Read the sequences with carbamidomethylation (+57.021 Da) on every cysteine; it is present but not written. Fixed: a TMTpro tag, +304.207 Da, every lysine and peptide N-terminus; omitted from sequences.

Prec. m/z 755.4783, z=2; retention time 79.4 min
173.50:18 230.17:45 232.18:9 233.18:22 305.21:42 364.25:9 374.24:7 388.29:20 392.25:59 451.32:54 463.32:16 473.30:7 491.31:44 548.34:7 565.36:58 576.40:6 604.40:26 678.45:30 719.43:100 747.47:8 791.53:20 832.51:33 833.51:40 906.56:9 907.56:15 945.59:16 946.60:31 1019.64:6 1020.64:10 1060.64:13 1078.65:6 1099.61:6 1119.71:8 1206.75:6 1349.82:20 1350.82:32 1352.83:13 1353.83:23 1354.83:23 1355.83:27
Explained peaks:
451.32 → y(1)
565.36 → y(2)
678.45 → y(3)
791.53 → y(4)
906.56 → y(5)
1019.64 → y(6)
392.25 → b(1)
491.31 → b(2)
604.40 → b(3)
719.43 → b(4)
832.51 → b(5)
945.59 → b(6)
548.34 → y(2)-NH3
473.30 → b(2)-H2O
364.25 → a(1)
463.32 → a(2)
576.40 → a(3)
305.21 → cleaved tag
Rank 1: SVIDIINK
Match probability: 99%
Formula: C56[13C]14H122N12[15N]4O19
Monoisotopic mass: 1508.9423 Da
Error: -0.2 ppm
Backbone bonds with an ion: 7 of 7
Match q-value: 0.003
Protein: Phosphoinositide phospholipase C (Plcl2, F1M324)
Position in protein: 499-506
Species: Rattus norvegicus

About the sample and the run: Sample species: Rattus norvegicus. Recorded for this sample: material: whole brain. Proteolytic enzyme: trypsin. Acquisition: HCD on Orbitrap Fusion.